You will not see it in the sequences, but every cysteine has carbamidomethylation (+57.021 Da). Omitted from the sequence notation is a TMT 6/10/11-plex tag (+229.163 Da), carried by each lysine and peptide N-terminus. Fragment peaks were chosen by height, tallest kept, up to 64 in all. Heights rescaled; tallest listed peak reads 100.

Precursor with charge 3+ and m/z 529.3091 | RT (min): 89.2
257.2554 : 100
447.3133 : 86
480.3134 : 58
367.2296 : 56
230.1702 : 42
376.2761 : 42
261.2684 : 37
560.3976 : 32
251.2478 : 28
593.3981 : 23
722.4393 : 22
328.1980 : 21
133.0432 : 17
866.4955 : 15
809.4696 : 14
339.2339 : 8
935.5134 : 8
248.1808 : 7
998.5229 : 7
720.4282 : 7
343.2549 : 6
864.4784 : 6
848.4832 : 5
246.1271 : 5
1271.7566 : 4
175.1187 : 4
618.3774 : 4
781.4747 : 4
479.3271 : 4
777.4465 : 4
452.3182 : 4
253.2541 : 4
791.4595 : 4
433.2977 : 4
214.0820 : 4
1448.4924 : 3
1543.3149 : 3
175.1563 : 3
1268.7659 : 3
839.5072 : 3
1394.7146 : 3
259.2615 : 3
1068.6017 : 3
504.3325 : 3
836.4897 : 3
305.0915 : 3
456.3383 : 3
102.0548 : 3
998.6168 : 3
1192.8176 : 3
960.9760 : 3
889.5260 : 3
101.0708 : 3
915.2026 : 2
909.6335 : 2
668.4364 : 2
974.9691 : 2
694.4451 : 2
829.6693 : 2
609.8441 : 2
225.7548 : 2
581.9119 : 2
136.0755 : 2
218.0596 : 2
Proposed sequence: HLLESGCLAK, 99%
PTMs: only the fixed ones
Calculated mass: 1584.9063 Da
Explained intensity: 59%
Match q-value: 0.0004
Organism: Mytilus galloprovincialis
Residues the ladder does not order: none
Labelled peaks: imm E at 102.0548; imm C(cam) at 133.0432; int GC at 218.0596; intact tag at 230.1702; int SGC at 305.0915; a1 at 339.2339; b1 at 367.2296; y1 at 376.2761; y2 at 447.3133; a2 at 452.3182; b2 at 480.3134; y3 at 560.3976; b3 at 593.3981; a4 at 694.4451; y4 at 720.4282; b4 at 722.4393; y5 at 777.4465; a5 at 781.4747; b5-18 at 791.4595; b5 at 809.4696; b6-18 at 848.4832; y6 at 864.4784; b6 at 866.4955

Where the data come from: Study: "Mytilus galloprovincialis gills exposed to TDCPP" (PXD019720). This sample is of Mytilus galloprovincialis origin. Mediterranean mussels were exposed for 7 and 28 days to seawater (control), an acetone solvent control, or 10 µg/L of the flame retardant TDCPP, and their gill proteomes were compared. Gill protein pools from the six treatments were labelled with TMT 6-plex, with one pool per treatment in each of three multiplexed experiments. Each experiment was split into eight high-pH reversed-phase fractions. Experimental condition: run type: fraction series; material: gills; mixed conditions: control, solvent control (acetone) and TDCPP 10 µg/L at 7 and 28 days; extract: high pH reversed-phase peptide fraction; fraction: fraction 8. The protease used was trypsin. Run on LTQ Orbitrap Elite.